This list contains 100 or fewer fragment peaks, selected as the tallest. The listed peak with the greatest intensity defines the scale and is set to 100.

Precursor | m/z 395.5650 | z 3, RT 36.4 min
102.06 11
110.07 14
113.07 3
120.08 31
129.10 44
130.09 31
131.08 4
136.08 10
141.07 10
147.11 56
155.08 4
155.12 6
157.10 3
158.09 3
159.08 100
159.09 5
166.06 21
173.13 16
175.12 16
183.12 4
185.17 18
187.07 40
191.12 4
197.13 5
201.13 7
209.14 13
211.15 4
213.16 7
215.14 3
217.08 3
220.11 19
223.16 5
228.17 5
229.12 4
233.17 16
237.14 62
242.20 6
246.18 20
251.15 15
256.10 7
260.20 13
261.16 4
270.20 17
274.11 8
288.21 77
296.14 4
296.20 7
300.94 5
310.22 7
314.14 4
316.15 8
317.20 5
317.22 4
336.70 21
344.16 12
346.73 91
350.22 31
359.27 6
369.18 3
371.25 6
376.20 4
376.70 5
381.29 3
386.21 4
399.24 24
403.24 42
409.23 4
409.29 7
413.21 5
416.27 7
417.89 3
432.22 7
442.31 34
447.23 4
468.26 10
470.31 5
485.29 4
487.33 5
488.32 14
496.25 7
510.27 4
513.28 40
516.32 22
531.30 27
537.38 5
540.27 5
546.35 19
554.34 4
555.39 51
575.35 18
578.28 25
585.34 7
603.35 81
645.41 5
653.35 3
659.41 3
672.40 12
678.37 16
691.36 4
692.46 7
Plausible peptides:
  RIENPSEVLK [confident, 99%]
PTMs: none; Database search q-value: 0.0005; Protein's organism: Leuconostoc gelidum; Precursor neutral mass: 1183.673 Da; Residues whose order the peaks leave open: R1-I2, S6-E7
What each peak is:
147.11: y1
260.20: y2
359.27: y3
575.35: y5
672.40: y6
336.70: y6 2+
270.20: b2
399.24: b3
513.28: b4
129.10: y1-H2O
130.09: y1-NH3
470.31: y4-H2O
191.12: b3-H2O 2+
496.25: b4-NH3
242.20: a2
371.25: a3
485.29: a4
102.06: immonium E
Probable second peptide in the scan: VHLPVVK/2 at m/z 396.27, with b2 237.14, y2 246.18, b3 350.22, y4 442.31, b5 546.35, y5 555.39, b6 645.41, y6 692.46

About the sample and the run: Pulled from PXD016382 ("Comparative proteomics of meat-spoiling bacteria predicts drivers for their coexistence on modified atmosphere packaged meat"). The sample: material: bacterial cells; medium: meat simulation medium; time: exponential growth phase. The protease used was trypsin. Spectra from Q Exactive HF-X, fragmentation method HCD.